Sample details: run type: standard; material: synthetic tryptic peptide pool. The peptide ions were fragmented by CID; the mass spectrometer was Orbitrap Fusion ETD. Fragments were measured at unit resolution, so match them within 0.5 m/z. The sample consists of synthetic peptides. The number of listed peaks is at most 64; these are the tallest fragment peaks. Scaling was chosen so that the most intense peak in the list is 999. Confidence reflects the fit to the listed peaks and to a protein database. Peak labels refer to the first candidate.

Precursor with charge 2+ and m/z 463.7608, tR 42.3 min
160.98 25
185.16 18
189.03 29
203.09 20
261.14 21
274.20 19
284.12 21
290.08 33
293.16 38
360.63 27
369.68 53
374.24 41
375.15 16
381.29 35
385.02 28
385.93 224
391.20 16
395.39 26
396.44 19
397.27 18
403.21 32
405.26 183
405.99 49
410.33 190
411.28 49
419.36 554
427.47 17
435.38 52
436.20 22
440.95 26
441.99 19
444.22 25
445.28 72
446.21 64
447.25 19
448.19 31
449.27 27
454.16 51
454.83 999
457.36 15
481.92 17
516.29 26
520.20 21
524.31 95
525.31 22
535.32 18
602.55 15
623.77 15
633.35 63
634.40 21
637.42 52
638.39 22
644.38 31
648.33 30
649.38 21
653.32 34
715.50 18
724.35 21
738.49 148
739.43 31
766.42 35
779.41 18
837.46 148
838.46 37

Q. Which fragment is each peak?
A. b2+ (189.03) | y3+ (274.20) | b3+ (290.08) | y7++ (369.68) | b4+ (403.21) | b8-H2O++ (410.33) | b8++ (419.36) | parent-H2O++ (454.83) | b5+ (516.29) | y5+ (524.31) | y5+ iso1 (525.31) | y6+ (637.42) | y6+ iso1 (638.39) | b6+ (653.32) | y7+ (738.49) | y7+ iso1 (739.43) | b7+ (766.42) | b8+ (837.46) | b8+ iso1 (838.46)

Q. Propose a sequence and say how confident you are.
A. GMTLLHLAA
Match probability: 0.99

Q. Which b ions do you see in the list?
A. b2, b3, b4, b5, b6, b7 and b8.

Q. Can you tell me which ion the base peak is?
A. The ion parent-H2O++ accounts for m/z 454.83: the whole peptide after loss of water.